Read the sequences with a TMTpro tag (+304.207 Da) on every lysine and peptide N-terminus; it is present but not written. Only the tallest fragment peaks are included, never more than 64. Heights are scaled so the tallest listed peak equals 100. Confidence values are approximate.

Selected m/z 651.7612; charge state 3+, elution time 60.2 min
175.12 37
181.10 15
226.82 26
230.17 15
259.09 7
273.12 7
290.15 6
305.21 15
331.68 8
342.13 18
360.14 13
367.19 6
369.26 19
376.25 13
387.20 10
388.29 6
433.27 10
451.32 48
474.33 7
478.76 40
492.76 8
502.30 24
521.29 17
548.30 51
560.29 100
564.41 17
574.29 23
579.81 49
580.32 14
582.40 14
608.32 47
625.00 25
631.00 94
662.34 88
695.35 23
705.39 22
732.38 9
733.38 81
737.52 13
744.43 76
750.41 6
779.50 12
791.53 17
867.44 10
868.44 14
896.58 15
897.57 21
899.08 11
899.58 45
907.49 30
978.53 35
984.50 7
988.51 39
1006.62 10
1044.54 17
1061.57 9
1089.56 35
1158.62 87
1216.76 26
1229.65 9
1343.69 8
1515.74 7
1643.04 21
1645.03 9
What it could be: {"KPISQGGLLK": 0.90}
Modifications: only the fixed ones; Intensity explained: 11%; Backbone bonds with an ion: 5 of 9; Residues whose order the peaks leave open: P2-I3, S4-Q5, G6-L8
Labelled peaks: y1 = 451.32 | y9 = 1216.76 | b1++ = 369.26 | y2 = 564.41 | y5 = 791.53 | intact tag = 305.21 | b1 = 737.52 | y7 = 1006.62 | b3++ = 474.33

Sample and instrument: The digestion used trypsin. Recorded on Orbitrap Fusion Lumos.